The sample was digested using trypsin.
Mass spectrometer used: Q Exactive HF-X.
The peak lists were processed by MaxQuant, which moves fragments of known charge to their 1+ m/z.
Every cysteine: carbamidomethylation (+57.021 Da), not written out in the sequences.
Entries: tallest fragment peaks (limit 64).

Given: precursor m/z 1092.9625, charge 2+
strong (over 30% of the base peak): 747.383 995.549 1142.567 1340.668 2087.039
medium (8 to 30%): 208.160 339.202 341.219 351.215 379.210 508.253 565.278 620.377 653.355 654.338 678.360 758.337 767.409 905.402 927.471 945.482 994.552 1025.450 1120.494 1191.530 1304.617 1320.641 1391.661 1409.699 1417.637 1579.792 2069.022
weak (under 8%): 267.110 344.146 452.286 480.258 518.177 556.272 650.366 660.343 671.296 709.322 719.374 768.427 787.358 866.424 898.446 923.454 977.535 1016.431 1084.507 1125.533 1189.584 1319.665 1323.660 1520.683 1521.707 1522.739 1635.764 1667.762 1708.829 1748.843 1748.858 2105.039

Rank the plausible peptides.
1) SGEEDFESLASQFSDCSSAK[Label:2H(4)] | confident, 99%

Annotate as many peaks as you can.
1191.530 y11
1120.494 y10
1391.661 y13
905.402 y8
758.337 y7
1304.617 y12
556.272 y5
518.177 b5
1520.683 y14
1016.431 y9-NH3
1667.762 y15
671.296 y6